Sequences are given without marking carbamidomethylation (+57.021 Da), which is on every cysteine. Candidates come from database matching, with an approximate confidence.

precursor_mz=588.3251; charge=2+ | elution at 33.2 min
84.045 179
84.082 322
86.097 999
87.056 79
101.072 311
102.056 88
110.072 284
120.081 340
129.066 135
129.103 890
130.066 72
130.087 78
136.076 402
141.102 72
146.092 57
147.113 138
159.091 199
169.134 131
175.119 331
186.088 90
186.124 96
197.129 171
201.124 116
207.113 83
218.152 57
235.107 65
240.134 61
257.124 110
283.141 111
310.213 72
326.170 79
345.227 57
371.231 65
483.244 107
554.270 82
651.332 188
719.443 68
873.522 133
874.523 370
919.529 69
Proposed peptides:
* AGQAEFLQLAK [confident]
Modifications: none
Chemical formula: C53H86N14O16
Calculated mass: 1174.6346 Da
Error: +0.9 ppm
Matched intensity: 53%
Cleavages seen: 5 of 10
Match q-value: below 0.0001
Order not shown by the fragments: A1-G2, A4-E5, F6-L9
Peak labels: 86.097 immonium L/I, 129.103 y1-18, 120.081 immonium F, 84.082 immonium K-17, 101.072 a2, 84.045 immonium E-18, 147.113 y1, 129.066 b2, 201.124 y2-17, 257.124 b3, 102.056 immonium E, 130.087 y1-17, 919.529 y8, 719.443 y6, 218.152 y2

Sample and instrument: Source species: Echinococcus multilocularis. Conditions of this sample: material: metacestode vesicle tissue; method: nanoLC C18, Q Exactive, data-dependent label-free. Cleaved with trypsin. Which fragmentation method? HCD.